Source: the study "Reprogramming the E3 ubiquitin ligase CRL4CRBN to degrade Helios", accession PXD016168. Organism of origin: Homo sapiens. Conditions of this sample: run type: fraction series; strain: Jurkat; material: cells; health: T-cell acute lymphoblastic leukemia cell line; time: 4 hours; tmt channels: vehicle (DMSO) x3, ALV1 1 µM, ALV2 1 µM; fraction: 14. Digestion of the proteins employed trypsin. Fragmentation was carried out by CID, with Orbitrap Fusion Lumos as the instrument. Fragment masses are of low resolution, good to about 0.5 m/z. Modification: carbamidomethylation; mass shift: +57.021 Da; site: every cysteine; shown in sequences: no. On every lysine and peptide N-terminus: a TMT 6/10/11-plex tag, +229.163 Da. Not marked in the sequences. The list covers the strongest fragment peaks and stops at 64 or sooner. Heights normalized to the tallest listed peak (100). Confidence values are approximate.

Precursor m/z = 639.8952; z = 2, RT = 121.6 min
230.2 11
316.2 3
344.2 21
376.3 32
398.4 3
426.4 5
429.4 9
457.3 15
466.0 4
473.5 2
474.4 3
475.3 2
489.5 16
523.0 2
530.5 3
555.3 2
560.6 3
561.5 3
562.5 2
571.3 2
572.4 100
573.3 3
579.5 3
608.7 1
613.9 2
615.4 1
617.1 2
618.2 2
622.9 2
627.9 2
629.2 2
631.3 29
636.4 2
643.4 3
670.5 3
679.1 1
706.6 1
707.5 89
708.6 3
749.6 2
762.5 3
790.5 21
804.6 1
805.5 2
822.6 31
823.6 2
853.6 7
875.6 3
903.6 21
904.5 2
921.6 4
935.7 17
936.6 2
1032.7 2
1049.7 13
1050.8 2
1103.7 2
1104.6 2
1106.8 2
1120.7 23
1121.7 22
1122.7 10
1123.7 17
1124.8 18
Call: NIDAFIK 50%; or NLDAFIK 50%
Precursor neutral mass: 1277.776 Da
Peak assignments (first sequence):
316.2 a1
344.2 b1
376.3 y1
429.4 a2
457.3 b2
489.5 y2
555.3 b3-17
572.4 b3
573.3 b3+i
631.3 p-18^2
643.4 b4
707.5 y4
708.6 y4+i
762.5 a5
790.5 b5
822.6 y5
823.6 y5+i
875.6 a6
903.6 b6
904.5 b6+i
935.7 y6
936.6 y6+i